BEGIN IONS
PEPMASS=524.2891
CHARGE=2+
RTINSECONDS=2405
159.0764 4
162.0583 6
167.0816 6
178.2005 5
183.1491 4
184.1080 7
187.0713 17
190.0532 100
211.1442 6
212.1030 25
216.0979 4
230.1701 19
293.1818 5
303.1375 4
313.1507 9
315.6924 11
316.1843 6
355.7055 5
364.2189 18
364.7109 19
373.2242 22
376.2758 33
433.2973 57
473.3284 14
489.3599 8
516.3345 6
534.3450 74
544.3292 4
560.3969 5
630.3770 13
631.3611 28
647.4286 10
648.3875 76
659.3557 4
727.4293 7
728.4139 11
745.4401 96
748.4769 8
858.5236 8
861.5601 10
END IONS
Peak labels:
* 159.0764 = int TG
* 162.0583 = a1
* 183.1491 = int LP-CO
* 184.1080 = int PN-CO
* 190.0532 = b1
* 211.1442 = int LP
* 212.1030 = int PN
* 216.0979 = int NT
* 230.1701 = cleaved tag
* 303.1375 = b2
* 313.1507 = int PNT
* 315.6924 = y4-H2O++
* 316.1843 = y4-NH3++
* 364.2189 = y5-H2O++
* 364.7109 = y5-NH3++
* 373.2242 = y5++
* 376.2758 = y1
* 433.2973 = y2
* 516.3345 = y3-H2O
* 534.3450 = y3
* 630.3770 = y4-H2O
* 631.3611 = y4-NH3
* 648.3875 = y4
* 727.4293 = y5-H2O
* 728.4139 = y5-NH3
* 745.4401 = y5
* 858.5236 = y6
Rank 1: [Acetyl]-M[Oxidation]LPNTGK[TMT6plex]
Posterior probability: 99%
Calculated mass: 1046.5633 Da | Error: +0.3 ppm | Measured neutral mass: 1046.564 Da | Order taken from the database: none

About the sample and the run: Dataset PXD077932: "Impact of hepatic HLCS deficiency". Sampled organism(s): Mus musculus. Recorded for this sample: run type: fraction series; material: liver; genotype: Hlcs floxed; time: 24 h fasted; tmt mix: eGFP-injected control and iCre-injected Hlcs liver knockout; fraction: 20. Protease for the digest: trypsin. MS/MS on Orbitrap Fusion Lumos, fragmentation by HCD.